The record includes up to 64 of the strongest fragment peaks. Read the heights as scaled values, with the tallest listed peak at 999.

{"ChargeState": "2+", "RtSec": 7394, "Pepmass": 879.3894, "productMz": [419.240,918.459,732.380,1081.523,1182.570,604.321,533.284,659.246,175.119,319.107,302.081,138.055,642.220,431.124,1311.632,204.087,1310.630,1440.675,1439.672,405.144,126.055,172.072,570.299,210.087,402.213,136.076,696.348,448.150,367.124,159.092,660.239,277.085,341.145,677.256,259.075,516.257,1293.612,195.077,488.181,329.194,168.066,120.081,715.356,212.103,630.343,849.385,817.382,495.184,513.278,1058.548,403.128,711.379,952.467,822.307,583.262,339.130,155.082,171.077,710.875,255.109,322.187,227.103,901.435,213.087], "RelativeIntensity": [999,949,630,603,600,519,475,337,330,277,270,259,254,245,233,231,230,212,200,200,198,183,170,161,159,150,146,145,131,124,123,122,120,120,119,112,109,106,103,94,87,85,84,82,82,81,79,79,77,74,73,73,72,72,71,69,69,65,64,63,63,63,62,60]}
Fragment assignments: 120.08 imm. F | 136.08 imm. Y | 159.09 imm. W | 172.07 b1 | 175.12 y1 | 212.10 internal NP | 255.11 b2-CH4SO | 259.08 internal M[+15.9949]E-H2O | 277.09 internal M[+15.9949]E | 302.08 b2-NH3 | 319.11 b2 | 322.19 y2 | 402.21 y3-NH3 | 405.14 internal M[+15.9949]EQ | 419.24 y3 | 431.12 b3-NH3 | 448.15 b3 | 516.26 y4-NH3 | 533.28 y4 | 604.32 y5 | 659.25 b5-H2O | 677.26 b5 | 715.36 y6-NH3 | 732.38 y6 | 822.31 b6-H2O | 901.44 y7-NH3 | 918.46 y7 | 1081.52 y8 | 1182.57 y9 | 1293.61 y10-NH3 | 1310.63 y10 | 1311.63 y10 isotope | 1439.67 y11 | 1440.68 y11 isotope
Top candidate: [+43.0058]-QM[+15.9949]EQTYWQANPFR
ID confidence: fairly high
Modified residues: carbamylation on the N-terminus and oxidation on M2
Precursor error: +0.8 ppm
Neutral mass: 1756.764 Da
Residues whose order the peaks leave open: none

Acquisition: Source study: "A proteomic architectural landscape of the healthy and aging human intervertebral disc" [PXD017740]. The sample was taken from Homo sapiens. Sample conditions: material: intervertebral disc; extract: 4M guanidine hydrochloride extract, tryptic peptides; fraction: high pH reversed-phase fraction 2. The proteins were cleaved with trypsin. Which instrument and fragmentation? Orbitrap Fusion Lumos and HCD.